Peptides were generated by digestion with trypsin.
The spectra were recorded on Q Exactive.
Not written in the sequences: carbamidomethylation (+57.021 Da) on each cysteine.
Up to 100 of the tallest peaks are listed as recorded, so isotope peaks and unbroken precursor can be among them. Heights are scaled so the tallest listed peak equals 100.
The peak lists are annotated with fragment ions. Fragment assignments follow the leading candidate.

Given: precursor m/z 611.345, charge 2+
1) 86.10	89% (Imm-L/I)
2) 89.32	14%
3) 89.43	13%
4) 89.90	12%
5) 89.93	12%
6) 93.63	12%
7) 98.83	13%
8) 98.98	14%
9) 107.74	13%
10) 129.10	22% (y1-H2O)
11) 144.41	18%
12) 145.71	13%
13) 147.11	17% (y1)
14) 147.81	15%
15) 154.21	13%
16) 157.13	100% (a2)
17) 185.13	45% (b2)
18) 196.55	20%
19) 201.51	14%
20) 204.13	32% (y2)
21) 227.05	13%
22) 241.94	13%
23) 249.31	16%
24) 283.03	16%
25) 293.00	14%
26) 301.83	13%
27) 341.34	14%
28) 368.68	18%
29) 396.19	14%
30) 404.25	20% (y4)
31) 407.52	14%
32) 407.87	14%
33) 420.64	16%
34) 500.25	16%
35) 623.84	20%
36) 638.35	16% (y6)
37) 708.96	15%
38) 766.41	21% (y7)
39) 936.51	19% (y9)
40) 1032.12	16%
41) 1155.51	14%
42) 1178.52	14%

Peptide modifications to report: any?
No modification to report.

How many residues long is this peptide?
The peptide is 12 residues long.

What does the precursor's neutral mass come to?
Neutral mass: 1220.675 Da; formula: (m/z − 1.00728) × 2.

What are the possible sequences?
AITGLQSFTVGK
Probability correct: 99%

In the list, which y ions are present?
y1, y2, y4, y6, y7 and y9.

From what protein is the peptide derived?
Glutaryl-CoA dehydrogenase, mitochondrial (GCDH, A0A671XQ71), residues 446 to 457.

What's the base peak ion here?
m/z 157.13 corresponds to a2, i.e. the first 2 residues (AI), charge 1+, minus CO.

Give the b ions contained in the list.
b2.